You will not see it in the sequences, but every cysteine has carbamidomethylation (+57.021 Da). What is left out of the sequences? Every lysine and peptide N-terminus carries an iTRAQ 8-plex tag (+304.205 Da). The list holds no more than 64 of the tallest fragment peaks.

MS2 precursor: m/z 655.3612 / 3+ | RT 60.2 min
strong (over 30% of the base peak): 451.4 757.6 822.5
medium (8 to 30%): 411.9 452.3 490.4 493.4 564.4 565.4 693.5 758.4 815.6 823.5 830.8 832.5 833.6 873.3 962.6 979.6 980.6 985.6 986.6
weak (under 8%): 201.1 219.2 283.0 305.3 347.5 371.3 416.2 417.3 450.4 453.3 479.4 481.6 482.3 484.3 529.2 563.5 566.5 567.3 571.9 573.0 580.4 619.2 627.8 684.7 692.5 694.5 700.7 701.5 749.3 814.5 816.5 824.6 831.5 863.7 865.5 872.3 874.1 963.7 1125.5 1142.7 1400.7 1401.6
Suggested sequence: FLQEYFD[-18.0106]GNLK
Probability correct: 0.85
Modifications: dehydration on D7 | Molecular formula: C79[13C]14H138N20[15N]2O24 | Monoisotopic mass: 1963.0665 Da | Bonds covered: 7 of 10 | Protein match: Protein disulfide-isomerase A3 (Pdia3, P11598) | Position in protein: 352-362 | Precursor neutral mass: 1963.062 Da
Peak identities: 757.6 (b10^2), 451.4 (y1), 822.5 (b4), 985.6 (b5), 832.5 (y5), 979.6 (y6), 565.4 (b2), 564.4 (y2), 962.6 (y6-NH3), 693.5 (b3), 986.6 (b5+i), 823.5 (b4+i), 815.6 (y5-NH3), 411.9 (b4^2), 490.4 (y6^2), 493.4 (b5^2), 980.6 (y6+i), 833.6 (y5+i), 571.9 (y7^2), 566.5 (b2+i), 694.5 (b3+i), 963.7 (y6-NH3+i), 816.5 (y5-NH3+i), 1400.7 (b9), 1401.6 (b9+i), 1142.7 (y7), 484.3 (b5-H2O^2)

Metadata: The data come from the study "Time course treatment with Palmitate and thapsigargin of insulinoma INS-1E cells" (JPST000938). organism=Rattus rattus. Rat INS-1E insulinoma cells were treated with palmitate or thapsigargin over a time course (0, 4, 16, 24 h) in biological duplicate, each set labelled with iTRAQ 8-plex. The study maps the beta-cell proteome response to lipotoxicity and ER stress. Sample details: material: INS-1E insulinoma cells; strain: INS-1E. The protein sample was treated with trypsin for digestion. Precursors were fragmented using CID; instrument: LTQ Orbitrap Velos. Fragment masses are of low resolution, good to about 0.5 m/z.